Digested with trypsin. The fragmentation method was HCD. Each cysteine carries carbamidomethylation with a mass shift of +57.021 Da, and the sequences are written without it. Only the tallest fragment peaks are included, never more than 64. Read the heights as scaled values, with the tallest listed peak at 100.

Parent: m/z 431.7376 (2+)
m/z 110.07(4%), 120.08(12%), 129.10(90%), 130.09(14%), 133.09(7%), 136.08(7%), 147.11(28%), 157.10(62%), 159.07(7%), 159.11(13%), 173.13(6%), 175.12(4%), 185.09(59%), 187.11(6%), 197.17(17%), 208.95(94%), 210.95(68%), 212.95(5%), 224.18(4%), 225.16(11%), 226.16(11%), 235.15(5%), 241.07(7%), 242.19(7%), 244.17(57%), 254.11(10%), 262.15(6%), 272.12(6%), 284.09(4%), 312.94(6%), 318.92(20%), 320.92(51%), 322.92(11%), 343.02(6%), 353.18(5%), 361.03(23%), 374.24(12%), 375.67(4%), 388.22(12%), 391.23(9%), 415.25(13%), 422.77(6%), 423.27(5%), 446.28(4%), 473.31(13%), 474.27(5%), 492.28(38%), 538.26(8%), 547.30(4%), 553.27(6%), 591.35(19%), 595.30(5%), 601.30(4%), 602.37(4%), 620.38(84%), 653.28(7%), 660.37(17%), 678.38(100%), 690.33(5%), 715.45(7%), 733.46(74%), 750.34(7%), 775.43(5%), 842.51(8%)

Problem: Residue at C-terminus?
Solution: Lysine (K).

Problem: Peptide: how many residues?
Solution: Its length is 8 residues.

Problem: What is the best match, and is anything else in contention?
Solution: SPSVTFPK
Posterior probability: 99%

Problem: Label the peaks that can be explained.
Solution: imm F 120.08, y1-H2O 129.10, y1-NH3 130.09, y1 147.11, a2 157.10, b2 185.09, y2-H2O 226.16, y2 244.17, b3-H2O 254.11, b3 272.12, b4-H2O 353.18, y7++ 388.22, y3 391.23, y4-H2O 474.27, y4 492.28, y5 591.35, b6-H2O 601.30, y6-H2O 660.37, y6 678.38, y7 775.43

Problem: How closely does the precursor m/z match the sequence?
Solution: The theoretical m/z is 431.7371, which gives an error of +1.2 ppm.

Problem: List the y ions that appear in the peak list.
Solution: y1, y2, y3, y4, y5, y6 and y7.